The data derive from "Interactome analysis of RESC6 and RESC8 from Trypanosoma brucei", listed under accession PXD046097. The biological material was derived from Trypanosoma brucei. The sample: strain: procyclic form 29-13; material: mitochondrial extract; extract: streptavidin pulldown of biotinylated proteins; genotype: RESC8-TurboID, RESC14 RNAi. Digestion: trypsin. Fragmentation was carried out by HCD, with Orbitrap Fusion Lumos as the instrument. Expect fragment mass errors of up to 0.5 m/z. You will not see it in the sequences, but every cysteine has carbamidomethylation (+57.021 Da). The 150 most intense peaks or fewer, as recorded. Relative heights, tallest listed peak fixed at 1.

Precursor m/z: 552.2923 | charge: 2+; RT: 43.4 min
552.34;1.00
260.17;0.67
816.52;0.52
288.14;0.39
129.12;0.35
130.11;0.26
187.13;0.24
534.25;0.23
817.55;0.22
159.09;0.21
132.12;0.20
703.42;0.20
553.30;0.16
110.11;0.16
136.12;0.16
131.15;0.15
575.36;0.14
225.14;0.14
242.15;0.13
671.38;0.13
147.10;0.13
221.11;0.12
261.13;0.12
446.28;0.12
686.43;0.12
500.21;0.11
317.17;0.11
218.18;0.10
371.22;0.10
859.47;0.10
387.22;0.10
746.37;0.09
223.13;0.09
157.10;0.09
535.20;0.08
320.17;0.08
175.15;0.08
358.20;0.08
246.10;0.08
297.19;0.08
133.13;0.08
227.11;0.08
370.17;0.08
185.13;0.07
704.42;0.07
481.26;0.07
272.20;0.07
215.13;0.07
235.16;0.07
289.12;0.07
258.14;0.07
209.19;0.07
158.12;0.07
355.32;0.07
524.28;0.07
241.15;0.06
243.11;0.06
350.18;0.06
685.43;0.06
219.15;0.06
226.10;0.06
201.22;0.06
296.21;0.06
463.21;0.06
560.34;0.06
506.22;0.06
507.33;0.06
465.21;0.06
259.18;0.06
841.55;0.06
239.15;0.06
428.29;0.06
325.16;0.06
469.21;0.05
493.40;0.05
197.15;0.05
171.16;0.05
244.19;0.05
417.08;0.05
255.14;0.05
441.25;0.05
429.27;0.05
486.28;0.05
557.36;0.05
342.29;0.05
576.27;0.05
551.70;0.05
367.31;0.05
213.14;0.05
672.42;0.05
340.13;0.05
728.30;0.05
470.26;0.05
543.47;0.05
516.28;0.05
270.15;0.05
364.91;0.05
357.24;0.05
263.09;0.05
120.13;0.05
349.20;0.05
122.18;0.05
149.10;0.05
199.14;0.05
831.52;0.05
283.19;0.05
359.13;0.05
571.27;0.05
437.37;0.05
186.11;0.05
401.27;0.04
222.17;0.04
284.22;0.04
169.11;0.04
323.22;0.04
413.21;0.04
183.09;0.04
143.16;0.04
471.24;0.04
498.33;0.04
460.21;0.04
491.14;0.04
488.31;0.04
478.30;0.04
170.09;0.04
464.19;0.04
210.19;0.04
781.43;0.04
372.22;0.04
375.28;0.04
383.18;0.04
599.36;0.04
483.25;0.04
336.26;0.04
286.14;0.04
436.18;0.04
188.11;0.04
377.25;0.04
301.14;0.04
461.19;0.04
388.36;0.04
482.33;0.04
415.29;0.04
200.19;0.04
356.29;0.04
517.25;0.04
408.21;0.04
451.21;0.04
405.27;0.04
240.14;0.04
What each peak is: 147.10 -> y(1) +K | 218.18 -> y(2) +A | 317.17 -> y(3) +V | 446.28 -> y(4) +E | 575.36 -> y(5) +E | 703.42 -> y(6) +Q | 816.52 -> y(7) +L | 288.14 -> b(2) +TW | 401.27 -> b(3) +L | 129.12 -> y(1)-H2O | 428.29 -> y(4)-H2O | 557.36 -> y(5)-H2O | 685.43 -> y(6)-H2O | 270.15 -> b(2)-H2O | 383.18 -> b(3)-H2O | 260.17 -> a(2) | 159.09 -> imm. W | 576.27 -> y(5) 13C | 704.42 -> y(6) 13C | 817.55 -> y(7) 13C
Ranked matches:
  TWLQEEVAK - 0.99
Error: +3.8 ppm; Intensity explained: 27%; From protein: Uncharacterized protein (Tb06.26G9.580, Q587C2); Precursor neutral mass: 1102.570 Da